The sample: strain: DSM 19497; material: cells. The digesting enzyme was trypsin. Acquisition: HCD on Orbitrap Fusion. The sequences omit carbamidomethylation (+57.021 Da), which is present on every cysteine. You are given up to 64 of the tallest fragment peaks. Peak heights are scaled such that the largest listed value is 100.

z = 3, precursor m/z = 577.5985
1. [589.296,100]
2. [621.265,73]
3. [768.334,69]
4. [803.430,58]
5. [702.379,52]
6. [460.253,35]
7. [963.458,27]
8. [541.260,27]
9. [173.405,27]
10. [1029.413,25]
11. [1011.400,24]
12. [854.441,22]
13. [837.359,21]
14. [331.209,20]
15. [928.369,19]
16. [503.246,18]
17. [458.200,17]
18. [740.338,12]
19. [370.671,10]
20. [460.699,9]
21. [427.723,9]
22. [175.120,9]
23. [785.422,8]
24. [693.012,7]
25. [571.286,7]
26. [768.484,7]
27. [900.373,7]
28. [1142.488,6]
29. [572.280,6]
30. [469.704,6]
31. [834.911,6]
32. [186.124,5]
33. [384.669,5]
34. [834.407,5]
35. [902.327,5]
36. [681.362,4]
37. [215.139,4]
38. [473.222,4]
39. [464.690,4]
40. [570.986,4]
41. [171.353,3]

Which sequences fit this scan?
DRADYFCTLEEGVR (prob. 99%)

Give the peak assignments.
{"175.120": "y1", "215.139": "int(TL)", "331.209": "y3", "384.669": "b6^2", "458.200": "b4", "460.253": "y4", "464.690": "b7^2", "473.222": "y8-H2O^2", "571.286": "y5-H2O", "589.296": "y5", "621.265": "b5", "702.379": "y6", "740.338": "a6", "768.334": "b6", "785.422": "y7-H2O", "803.430": "y7", "900.373": "a7", "928.369": "b7", "963.458": "y8", "1011.400": "b8-H2O", "1029.413": "b8", "1142.488": "b9"}